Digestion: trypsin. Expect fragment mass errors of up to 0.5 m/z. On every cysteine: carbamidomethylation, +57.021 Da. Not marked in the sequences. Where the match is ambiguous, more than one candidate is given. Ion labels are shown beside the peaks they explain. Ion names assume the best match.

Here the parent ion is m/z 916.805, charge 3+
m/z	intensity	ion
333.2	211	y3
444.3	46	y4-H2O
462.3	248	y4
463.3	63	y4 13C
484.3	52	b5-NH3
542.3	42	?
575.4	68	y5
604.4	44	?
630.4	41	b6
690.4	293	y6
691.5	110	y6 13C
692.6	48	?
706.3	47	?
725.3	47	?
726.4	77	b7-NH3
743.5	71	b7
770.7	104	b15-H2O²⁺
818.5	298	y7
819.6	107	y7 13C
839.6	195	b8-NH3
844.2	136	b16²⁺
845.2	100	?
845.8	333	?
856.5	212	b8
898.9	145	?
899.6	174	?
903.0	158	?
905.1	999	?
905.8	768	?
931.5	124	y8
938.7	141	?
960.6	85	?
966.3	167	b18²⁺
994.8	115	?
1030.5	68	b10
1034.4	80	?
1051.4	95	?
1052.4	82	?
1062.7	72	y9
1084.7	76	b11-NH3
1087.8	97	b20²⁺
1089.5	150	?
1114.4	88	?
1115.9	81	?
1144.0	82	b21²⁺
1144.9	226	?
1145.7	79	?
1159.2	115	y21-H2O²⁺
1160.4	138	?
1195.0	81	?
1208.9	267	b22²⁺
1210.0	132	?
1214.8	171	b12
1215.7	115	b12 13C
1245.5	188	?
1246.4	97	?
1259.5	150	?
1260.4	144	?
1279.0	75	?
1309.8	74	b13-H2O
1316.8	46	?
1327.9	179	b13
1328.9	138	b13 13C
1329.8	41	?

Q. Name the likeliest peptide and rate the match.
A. {"QITASELLSSAIITEEMLQDLETGR": "99%"}